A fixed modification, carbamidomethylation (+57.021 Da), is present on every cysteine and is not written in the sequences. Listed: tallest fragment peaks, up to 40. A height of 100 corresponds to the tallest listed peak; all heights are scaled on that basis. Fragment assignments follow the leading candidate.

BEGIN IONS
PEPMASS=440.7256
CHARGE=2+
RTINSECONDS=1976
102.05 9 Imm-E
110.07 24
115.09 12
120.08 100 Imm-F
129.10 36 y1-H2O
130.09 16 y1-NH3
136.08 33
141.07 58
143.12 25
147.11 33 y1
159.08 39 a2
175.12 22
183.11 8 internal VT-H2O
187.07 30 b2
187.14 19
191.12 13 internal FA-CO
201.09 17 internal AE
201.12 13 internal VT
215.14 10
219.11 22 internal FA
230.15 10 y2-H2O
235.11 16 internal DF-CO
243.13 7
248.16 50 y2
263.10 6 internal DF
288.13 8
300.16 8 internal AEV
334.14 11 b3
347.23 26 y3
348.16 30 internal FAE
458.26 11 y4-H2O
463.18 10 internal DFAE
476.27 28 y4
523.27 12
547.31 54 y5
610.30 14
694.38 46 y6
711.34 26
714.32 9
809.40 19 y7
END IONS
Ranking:
- ADFAEVTK | very high, 99%
PTMs: none
Calculated monoisotopic mass: 879.4338 Da
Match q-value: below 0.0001
Organism: Zalophus californianus

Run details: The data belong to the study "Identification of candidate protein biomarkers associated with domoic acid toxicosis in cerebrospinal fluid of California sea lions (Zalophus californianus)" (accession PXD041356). The biological material was derived from Zalophus californianus. Sample details: material: cerebrospinal fluid; setting: stranded animals in rehabilitation, collected post-mortem. Protease used: trypsin. Data were collected on Orbitrap Fusion Lumos.